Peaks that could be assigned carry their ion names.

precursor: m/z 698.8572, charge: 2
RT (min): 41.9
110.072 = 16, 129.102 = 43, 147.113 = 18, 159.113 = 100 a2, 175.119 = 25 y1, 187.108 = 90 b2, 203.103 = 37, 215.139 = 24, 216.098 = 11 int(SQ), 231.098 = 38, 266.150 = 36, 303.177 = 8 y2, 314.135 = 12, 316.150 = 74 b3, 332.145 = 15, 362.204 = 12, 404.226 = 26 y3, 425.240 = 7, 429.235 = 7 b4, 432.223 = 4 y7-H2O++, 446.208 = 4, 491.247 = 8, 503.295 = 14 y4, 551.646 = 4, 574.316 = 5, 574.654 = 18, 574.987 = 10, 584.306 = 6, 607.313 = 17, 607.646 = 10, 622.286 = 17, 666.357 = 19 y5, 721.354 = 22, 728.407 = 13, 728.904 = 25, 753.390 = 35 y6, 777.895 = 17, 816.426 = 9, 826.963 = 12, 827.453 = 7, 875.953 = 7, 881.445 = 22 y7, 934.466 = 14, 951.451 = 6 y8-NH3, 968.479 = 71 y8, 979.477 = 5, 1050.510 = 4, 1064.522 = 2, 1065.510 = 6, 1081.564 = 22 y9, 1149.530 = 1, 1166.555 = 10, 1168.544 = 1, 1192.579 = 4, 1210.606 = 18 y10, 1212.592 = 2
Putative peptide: SVEISQSYVTQR
Reliability: almost certain, 99%
Modifications: none; Molecular formula: C59H97N17O22; Calculated monoisotopic mass: 1395.6994 Da; Share of listed intensity explained: 52%; Backbone bonds with an ion: 10 of 11; Source protein: Serine-protein kinase ATM (Atm, Q62388); Location: 363-374; Organism: Mus musculus

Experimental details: Sample from Mus musculus. Protease: trypsin. Precursors were fragmented using HCD; instrument: Q Exactive HF-X.